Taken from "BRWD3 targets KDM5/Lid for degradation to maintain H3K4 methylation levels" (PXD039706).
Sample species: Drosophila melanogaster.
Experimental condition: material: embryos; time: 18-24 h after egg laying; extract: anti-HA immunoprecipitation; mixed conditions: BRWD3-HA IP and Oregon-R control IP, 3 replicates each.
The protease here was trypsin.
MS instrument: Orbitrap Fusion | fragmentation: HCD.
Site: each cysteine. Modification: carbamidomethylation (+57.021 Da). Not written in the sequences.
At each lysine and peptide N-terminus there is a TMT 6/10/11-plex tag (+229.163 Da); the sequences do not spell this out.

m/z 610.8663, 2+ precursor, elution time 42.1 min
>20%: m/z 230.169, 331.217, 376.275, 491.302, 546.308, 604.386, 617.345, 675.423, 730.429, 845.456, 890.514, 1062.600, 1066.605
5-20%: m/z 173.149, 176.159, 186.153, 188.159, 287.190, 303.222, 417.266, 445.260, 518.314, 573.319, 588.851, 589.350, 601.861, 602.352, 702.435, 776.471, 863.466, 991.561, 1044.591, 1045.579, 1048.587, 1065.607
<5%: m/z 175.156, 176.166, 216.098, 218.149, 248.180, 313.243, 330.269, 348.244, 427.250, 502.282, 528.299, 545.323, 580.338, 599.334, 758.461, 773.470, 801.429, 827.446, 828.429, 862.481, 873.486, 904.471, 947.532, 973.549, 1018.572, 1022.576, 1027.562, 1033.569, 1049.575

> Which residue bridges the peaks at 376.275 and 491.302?
The residue matching the gap of 115.027 is aspartate (D), residue mass 115.027.

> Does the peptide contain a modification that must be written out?
Nope.

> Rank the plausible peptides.
TNTALDK
Reliability: 0.99

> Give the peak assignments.
216.098: int. NT; 230.169: cleaved tag; 303.222: a1; 331.217: b1; 376.275: y1; 417.266: a2; 427.250: b2-18; 445.260: b2; 491.302: y2; 518.314: a3; 528.299: b3-18; 546.308: b3; 589.350: a4; 599.334: b4-18; 601.861: prec-18^2+; 602.352: prec-17^2+; 604.386: y3; 617.345: b4; 675.423: y4; 702.435: a5; 730.429: b5; 758.461: y5-18; 776.471: y5; 827.446: b6-18; 828.429: b6-17; 845.456: b6; 873.486: y6-17; 890.514: y6

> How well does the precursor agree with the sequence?
The error is +0.2 ppm relative to the theoretical m/z of 610.8662.